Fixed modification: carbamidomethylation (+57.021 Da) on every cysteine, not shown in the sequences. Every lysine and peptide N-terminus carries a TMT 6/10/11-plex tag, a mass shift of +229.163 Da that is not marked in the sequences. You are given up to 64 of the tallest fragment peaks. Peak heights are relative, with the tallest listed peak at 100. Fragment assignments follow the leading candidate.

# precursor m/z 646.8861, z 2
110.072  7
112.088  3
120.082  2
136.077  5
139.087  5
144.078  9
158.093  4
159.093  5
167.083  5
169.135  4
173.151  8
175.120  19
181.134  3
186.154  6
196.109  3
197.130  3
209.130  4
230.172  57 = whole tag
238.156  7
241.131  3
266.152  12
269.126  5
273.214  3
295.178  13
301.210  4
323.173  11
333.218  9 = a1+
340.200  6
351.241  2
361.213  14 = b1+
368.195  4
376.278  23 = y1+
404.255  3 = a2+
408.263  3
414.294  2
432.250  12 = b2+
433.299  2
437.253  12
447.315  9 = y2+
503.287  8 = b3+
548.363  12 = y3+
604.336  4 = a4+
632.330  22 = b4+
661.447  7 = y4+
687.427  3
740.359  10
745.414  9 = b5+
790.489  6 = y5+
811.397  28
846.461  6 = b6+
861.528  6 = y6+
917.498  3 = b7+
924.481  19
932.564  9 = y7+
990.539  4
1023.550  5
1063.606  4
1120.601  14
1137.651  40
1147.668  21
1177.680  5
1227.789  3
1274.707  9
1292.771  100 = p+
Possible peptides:
- MAAEITAK - 0.99
Cleavages seen: 7 of 7
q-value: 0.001
Stretches of unproven order: none

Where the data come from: Organism: Cupriavidus necator H16. Sample conditions: strain: H16; material: cells. The proteins underwent trypsin digestion. Data were collected on Q Exactive. Where isotope peaks gave a fragment's charge, it was converted to its singly charged m/z.